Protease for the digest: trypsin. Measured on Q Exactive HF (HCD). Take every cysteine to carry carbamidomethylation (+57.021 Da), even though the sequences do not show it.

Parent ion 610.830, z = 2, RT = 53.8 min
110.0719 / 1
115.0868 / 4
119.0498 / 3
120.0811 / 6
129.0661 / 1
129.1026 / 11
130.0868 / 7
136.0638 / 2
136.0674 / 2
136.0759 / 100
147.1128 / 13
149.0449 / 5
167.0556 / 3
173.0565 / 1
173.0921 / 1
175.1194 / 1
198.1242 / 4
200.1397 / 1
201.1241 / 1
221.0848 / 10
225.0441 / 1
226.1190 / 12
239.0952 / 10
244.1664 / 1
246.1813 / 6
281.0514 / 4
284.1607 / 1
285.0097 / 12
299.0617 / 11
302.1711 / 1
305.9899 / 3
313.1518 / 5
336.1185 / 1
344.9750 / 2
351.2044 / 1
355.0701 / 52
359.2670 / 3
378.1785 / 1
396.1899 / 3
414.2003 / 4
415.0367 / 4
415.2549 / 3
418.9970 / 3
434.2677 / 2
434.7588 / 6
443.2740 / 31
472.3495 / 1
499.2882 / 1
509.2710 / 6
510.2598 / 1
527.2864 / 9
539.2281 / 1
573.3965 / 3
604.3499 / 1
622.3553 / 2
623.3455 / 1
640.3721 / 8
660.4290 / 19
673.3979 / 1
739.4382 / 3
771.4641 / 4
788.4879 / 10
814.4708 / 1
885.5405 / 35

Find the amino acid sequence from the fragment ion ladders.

The neutral mass is 1219.645 Da for the 2+ precursor at m/z 610.830.

y series, C-terminal end first, starting from the mass of water plus a proton (19.018):
y1 147.1128: +128.0950 = K
y2 246.1813: +99.0685 = V
y3 359.2670: +113.0857 = L/I
y4 472.3495: +113.0825 = L/I
y5 573.3965: +101.0470 = T
y6 660.4290: +87.0325 = S
y7 788.4879: +128.0589 = Q
y8 885.5405: +97.0526 = P
What remains between the final y ion and the whole peptide (MH+)? 335.11 = an unresolved gap

Beginning at a proton (1.007), read the b ions from the N-terminus:
b2 173.0565: +172.0492 = a gap (could be D + G, in either order)
b3 336.1185: +163.0620 = Y

These singly charged ions give only part of the sequence: <gap 172.0492>YPQSTLLVK. Leu and Ile weigh the same, so both are written L.

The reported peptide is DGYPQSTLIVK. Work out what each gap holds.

172.0492 Da is DG, whose residues add up to 172.048.
Total: 1219.645 Da calculated, 1219.645 Da from the precursor.

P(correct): 99%
Matched peaks:
129.1026	y1-H2O
130.0868	y1-NH3
136.0759	imm(Y)
147.1128	y1
173.0565	b2
198.1242	int. PQ-CO
226.1190	int. PQ
246.1813	y2
284.1607	int. STL-H2O
302.1711	int. STL
313.1518	int. PQS
336.1185	b3
359.2670	y3
414.2003	int. PQST
415.2549	int. STLI
434.2677	y8-H2O²⁺
434.7588	y8-NH3²⁺
443.2740	y8²⁺
472.3495	y4
527.2864	int. PQSTL
573.3965	y5
660.4290	y6
771.4641	y7-NH3
788.4879	y7
885.5405	y8